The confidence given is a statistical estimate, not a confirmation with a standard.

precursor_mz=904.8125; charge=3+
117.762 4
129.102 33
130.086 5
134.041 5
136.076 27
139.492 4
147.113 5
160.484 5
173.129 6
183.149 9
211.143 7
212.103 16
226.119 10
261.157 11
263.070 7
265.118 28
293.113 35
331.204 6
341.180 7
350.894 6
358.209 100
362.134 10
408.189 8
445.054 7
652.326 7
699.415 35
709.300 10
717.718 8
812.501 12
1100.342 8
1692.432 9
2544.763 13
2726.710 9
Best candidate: YESLTDPSKLDSGKELHIN[Deamidated]LIPNK
Match confidence: likely, 65%
Next best: YESLTDPSKLDSGKELHINLIPNK via the M+1 peak, unlikely, 25%
A deamidated peptide is hard to tell from a heavier isotope of the unmodified one.
Matched peaks for the first candidate:
* 147.113 = y1
* 261.157 = y2
* 358.209 = y3
* 699.415 = y6
* 812.501 = y7
* 293.113 = b2
* 709.300 = b6
* 129.102 = y1-18
* 130.086 = y1-17
* 341.180 = y3-17
* 362.134 = b3-18
* 265.118 = a2
* 183.149 = internal IP-28
* 211.143 = internal IP
* 212.103 = internal PN
* 136.076 = immonium Y

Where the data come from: Species of origin: Homo sapiens. How were the ions fragmented? By HCD.